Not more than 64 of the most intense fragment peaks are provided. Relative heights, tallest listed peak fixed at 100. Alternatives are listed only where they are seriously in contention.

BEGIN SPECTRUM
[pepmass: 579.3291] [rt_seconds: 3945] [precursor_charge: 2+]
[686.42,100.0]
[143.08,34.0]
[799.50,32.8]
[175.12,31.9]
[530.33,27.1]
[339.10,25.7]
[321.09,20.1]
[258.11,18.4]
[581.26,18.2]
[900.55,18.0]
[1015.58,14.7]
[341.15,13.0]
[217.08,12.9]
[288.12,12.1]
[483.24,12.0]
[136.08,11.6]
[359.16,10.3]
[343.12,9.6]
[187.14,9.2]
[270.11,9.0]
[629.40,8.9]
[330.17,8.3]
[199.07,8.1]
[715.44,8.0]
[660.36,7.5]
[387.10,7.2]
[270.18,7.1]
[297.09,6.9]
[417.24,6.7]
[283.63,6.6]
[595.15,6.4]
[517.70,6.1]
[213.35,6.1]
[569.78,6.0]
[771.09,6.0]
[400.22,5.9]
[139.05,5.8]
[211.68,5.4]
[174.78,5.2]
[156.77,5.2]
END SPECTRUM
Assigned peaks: 143.08 [b2], 175.12 [y1], 199.07 [internal DT-H2O], 217.08 [internal DT], 258.11 [b3], 270.11 [internal ADT-H2O], 288.12 [internal ADT], 330.17 [internal DTL], 341.15 [b4-H2O], 359.16 [b4], 400.22 [y3-NH3], 417.24 [y3], 530.33 [y4], 629.40 [y5], 686.42 [y6], 799.50 [y7], 900.55 [y8], 1015.58 [y9]
Proposed peptide: AADTLGVLLER (prob. 0.99)
Modifications: none; Mass error: -1.3 ppm; Backbone bonds with an ion: 8 of 10; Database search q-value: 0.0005; From protein: Proteasome activator complex subunit 4 C-terminal domain-containing protein (PTSG_08916, F2UL26); Organism: Salpingoeca rosetta; Order not fixed by the main ion series: L9-E10

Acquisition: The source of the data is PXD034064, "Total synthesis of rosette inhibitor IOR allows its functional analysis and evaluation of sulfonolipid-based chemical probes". For digestion, trypsin was used.